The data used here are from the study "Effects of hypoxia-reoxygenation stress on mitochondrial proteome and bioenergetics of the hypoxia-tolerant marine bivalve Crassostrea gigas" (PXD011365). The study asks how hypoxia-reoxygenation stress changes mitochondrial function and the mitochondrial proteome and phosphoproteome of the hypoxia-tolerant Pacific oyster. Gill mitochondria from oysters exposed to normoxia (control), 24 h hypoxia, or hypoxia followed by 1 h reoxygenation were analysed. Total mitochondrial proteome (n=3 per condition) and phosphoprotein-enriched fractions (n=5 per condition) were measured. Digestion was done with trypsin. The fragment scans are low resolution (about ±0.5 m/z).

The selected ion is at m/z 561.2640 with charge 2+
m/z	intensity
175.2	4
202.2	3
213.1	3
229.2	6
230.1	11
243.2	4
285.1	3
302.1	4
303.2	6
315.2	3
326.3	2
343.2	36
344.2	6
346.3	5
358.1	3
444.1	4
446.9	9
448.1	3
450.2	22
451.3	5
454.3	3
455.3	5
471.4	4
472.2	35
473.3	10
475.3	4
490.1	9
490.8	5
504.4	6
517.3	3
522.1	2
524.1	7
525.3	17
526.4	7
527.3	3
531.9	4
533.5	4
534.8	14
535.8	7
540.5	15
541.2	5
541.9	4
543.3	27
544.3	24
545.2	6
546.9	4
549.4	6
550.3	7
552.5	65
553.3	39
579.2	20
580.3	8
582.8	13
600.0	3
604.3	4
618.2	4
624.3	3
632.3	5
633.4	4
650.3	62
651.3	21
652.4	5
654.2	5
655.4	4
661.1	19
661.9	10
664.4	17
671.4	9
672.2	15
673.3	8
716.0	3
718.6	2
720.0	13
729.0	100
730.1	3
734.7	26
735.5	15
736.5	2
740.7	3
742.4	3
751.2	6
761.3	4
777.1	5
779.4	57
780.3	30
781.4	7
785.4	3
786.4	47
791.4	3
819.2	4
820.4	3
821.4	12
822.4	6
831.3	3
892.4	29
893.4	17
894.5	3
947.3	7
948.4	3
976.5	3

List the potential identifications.
  NDLEAEFQR (confidence 0.99)

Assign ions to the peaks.
y1+ 175.2 | y2+ 303.2 | y3+ 450.2 | y4+ 579.2 | y5+ 650.3 | y6+ 779.4 | y7+ 892.4 | y7++ 446.9 | b2+ 230.1 | b3+ 343.2 | b4+ 472.2 | b5+ 543.3 | b6+ 672.2 | b8+ 947.3 | y5-H2O+ 632.3 | y6-H2O+ 761.3 | b2-NH3+ 213.1 | b4-NH3+ 455.3 | b5-H2O+ 525.3 | b6-H2O+ 654.2 | a3+ 315.2 | precursor-H2O++ 552.5 | y3+ isotope 451.3 | b4+ isotope 473.3 | b5-H2O+ isotope 526.4 | y4+ isotope 580.3 | y5+ isotope 651.3 | b6+ isotope 673.3 | y6+ isotope 780.3 | y7+ isotope 893.4 | b8+ isotope 948.4